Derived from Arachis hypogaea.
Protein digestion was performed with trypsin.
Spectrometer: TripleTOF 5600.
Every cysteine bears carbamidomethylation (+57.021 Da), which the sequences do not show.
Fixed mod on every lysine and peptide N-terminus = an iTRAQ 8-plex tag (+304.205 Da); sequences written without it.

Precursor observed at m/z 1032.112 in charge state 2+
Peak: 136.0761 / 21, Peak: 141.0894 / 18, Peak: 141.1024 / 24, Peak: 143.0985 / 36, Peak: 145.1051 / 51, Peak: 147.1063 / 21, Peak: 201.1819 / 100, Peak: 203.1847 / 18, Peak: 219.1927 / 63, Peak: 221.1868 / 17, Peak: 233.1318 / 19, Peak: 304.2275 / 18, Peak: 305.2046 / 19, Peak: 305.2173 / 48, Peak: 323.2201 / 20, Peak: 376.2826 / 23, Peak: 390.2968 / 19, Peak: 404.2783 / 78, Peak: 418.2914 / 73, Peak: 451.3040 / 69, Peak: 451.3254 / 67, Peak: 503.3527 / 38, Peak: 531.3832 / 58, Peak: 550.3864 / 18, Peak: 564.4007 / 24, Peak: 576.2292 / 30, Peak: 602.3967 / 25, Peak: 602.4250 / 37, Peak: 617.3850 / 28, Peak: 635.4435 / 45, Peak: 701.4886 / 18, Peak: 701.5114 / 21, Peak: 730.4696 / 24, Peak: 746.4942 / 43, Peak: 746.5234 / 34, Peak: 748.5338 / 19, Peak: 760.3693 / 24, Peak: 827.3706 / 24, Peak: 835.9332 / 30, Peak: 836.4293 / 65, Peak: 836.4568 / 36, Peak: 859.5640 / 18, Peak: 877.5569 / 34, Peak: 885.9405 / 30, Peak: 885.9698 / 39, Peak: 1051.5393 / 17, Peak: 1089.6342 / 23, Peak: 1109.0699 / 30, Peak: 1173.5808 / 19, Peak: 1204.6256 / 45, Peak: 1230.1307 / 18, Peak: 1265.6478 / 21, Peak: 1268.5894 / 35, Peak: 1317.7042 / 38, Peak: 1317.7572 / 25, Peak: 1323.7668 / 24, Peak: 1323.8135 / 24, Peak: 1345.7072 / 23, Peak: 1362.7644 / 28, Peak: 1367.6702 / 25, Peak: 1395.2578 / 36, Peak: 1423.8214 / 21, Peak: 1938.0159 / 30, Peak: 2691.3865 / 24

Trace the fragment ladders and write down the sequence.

Precursor at m/z 1032.112 and 2+, hence neutral mass 2062.209 Da.

y ladder as read from the C-terminus, with water plus a proton (19.018) as the base:
y1 451.3254: +432.3076 = K(+304.21)
y2 550.3864: +99.0610 = V
y4 746.4942: +196.1078 = tentatively P + V, order unknown
y? 1089.6342: +343.1400 = unidentified residues
Whole peptide (MH+) minus the last y ion: 973.58 = unidentified residues

The b ladder begins at 1.007 (a proton) and is read from the N-terminus:
b1 418.2914: +417.2841 = L/I with the terminal +304.21
b2 531.3832: +113.0918 = L/I
b3 602.4250: +71.0418 = A
b4 701.4886: +99.0636 = V
b? 1204.6256: +503.1370 = unidentified residues
b? 1317.7042: +113.0786 = L/I

Between the cleavages of b 701.4886 and y 1089.6342, by the precursor mass: 273.10 = tentatively C(+57.02) + L/I, or S + W, order unknown
Between the cleavages of b 1204.6256 and y 1089.6342, by the precursor mass: 230.04 = a mass that would fit D + D

Reading, N- to C-terminus: LLAV[273.10][230.04]L[196.1078]VK (unresolved stretches are given as masses). Leu and Ile weigh the same, so both are written L.

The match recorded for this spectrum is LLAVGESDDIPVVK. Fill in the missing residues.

GES accounts for the 273.10 gap (calc. 273.096).
DD accounts for the 230.04 gap (calc. 230.054).
PV accounts for the 196.1078 gap (calc. 196.121).
Its calculated mass is 2062.214 Da, and the precursor gives 2062.209.

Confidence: 99%
Annotation: b1 418.2914; y1 451.3254; b2 531.3832; b9 1204.6256; y4 746.4942; b10 1317.7042; b3 602.4250; y10 1362.7644; y7 1089.6342; y10-NH3 1345.7072; a1 390.2968; b4 701.4886; y2 550.3864